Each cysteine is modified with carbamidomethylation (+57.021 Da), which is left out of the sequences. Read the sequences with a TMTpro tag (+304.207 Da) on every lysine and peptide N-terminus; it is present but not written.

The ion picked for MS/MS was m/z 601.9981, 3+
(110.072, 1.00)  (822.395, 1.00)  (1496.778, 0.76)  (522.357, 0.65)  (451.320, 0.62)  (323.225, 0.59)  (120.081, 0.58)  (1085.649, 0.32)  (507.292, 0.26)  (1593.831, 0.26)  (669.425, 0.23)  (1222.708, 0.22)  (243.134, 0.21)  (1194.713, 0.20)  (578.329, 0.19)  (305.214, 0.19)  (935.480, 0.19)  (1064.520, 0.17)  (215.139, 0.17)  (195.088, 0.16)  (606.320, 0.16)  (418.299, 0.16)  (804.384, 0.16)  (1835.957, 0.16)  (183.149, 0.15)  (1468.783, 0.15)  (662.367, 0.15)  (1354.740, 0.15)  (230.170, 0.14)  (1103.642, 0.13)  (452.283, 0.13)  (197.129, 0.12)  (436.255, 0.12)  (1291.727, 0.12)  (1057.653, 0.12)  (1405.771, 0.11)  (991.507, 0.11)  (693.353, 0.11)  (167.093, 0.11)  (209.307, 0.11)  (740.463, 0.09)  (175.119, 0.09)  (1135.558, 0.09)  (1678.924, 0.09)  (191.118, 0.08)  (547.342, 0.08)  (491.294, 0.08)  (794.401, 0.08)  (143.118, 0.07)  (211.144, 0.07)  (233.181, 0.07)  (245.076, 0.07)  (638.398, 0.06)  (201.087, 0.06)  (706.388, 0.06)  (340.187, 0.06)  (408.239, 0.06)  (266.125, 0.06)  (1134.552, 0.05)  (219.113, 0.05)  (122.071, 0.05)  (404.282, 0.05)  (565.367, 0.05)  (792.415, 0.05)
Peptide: WDSELEAFAK
Match probability: 99%
Could also be: none found
Intensity explained: 37%
Backbone bonds with an ion: 9 of 9
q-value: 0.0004
Protein: Peptidase inhibitor 16 (PI16, A0A9F2NPS4)
Protein positions: 58-67
Measured neutral mass: 1802.972 Da
Order taken from the database: none
Ion assignments: {"F immonium": 120.081, "whole tag": 305.214, "y(1)": 451.320, "b(1)": 491.294, "y(2)": 522.357, "a(2)": 578.329, "b(2)": 606.320, "y(3)": 669.425, "b(3)": 693.353, "y(4)": 740.463, "a(4)": 794.401, "b(4)-H2O": 804.384, "b(4)": 822.395, "b(5)": 935.480, "b(6)": 1064.520, "b(7)": 1135.558}

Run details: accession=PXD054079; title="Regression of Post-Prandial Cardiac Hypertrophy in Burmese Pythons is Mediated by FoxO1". The sample derives from Python bivittatus. The protease here was trypsin. Recorded on Q Exactive HF-X. Peaks come from MaxQuant's processed lists, in which most multiply charged fragments are given as 1+.